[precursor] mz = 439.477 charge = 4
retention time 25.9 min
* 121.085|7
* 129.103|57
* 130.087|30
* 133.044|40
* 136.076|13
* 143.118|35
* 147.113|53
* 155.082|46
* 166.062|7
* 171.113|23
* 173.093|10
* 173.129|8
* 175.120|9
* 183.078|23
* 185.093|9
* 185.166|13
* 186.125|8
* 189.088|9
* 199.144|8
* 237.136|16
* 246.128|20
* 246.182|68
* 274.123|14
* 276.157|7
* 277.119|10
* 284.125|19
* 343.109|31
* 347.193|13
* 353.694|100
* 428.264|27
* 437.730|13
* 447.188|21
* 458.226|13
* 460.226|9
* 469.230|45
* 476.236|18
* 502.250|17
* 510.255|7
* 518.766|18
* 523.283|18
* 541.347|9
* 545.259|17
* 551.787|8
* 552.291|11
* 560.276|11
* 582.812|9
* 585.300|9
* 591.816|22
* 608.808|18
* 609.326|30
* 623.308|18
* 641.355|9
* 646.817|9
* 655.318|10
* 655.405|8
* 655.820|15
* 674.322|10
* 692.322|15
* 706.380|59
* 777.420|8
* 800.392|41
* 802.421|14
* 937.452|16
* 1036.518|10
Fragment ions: y1+ at 147.113 | y2+ at 276.157 | y3+ at 347.193 | y4+ at 476.236 | y5+ at 623.308 | y8+ at 937.452 | y8++ at 469.230 | y9+ at 1036.518 | y9++ at 518.766 | b10++ at 523.283 | y1-H2O+ at 129.103 | y1-NH3+ at 130.087 | y4-H2O+ at 458.226 | y6-H2O+ at 692.322 | y8-H2O++ at 460.226 | y9-NH3++ at 510.255
Best hit: VSSLM[+15.9949]KGVQVSFEAEK, probability 90%
Chemical formula: C76H127N19O26S
Matched intensity: 27%
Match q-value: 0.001
Protein: Putative plant transposon protein domain-containing protein (LOC107783122, A0A1S3Z5F2)
Position in protein: 228-243
Order not shown by the fragments: V1-G7, Q9-V10

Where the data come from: Sample details: organism: Arabidopsis thaliana; strain: Columbia; material: submerged culture medium; genotype: wild type; medium: B5 liquid medium with 1% sucrose; extract: Lys-C/trypsin digest. The sample was digested using trypsin. Acquisition: HCD on Q Exactive.